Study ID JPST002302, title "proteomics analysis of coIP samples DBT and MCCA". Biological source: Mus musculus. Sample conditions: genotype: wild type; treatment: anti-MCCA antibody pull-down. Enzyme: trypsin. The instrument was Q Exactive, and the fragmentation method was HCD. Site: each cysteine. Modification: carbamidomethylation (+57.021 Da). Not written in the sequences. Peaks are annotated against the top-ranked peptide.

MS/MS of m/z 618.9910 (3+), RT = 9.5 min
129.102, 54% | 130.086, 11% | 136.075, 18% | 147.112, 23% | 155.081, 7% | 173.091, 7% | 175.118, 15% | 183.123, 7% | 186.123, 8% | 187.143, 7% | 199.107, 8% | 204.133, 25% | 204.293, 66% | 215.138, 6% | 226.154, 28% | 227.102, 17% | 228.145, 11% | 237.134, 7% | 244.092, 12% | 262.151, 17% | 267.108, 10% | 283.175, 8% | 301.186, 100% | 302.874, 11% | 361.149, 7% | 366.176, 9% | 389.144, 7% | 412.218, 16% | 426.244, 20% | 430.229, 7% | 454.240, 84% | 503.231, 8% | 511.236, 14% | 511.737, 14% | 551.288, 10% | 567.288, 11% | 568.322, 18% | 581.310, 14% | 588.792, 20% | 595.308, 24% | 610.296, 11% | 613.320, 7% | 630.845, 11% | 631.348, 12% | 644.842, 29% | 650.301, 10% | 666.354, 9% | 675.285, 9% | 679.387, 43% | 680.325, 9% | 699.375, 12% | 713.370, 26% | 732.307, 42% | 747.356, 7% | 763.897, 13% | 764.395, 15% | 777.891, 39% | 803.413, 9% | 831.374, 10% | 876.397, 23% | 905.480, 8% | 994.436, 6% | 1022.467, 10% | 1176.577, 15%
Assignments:
y1+ +K 147.112
y2+ +G 204.133
y3+ +P 301.186
y4+ +E 430.229
y5+ +H 567.288
y6+ +V 666.354
y7+ +H 803.413
y10+ +PEF 1176.577
y10++ 588.792
b2+ +RA 228.145
b4+ +PE 454.240
b5+ +P 551.288
b6+ +K 679.387
b8+ +PE 905.480
b10++ +FH 595.308
b11++ +V 644.842
b12++ +H 713.370
b13++ +E 777.891
y1-H2O+ 129.102
y1-NH3+ 130.086
y2-H2O+ 186.123
y3-H2O+ 283.175
y4-H2O+ 412.218
a4+ 426.244
prec-NH3+++ 613.320
int PG 155.081
int PE-CO 199.107
int PK 226.154
int PE 227.102
int HV 237.134
int HE 267.108
int VHE 366.176
int HVHE 503.231
int PEFHV 610.296
int PEFHVH 747.356
Hits:
1) RAPEPKPEFHVHEPGK - 0.99
Modified residues: none
Residues whose order the peaks leave open: R1-A2, P3-E4, P7-E8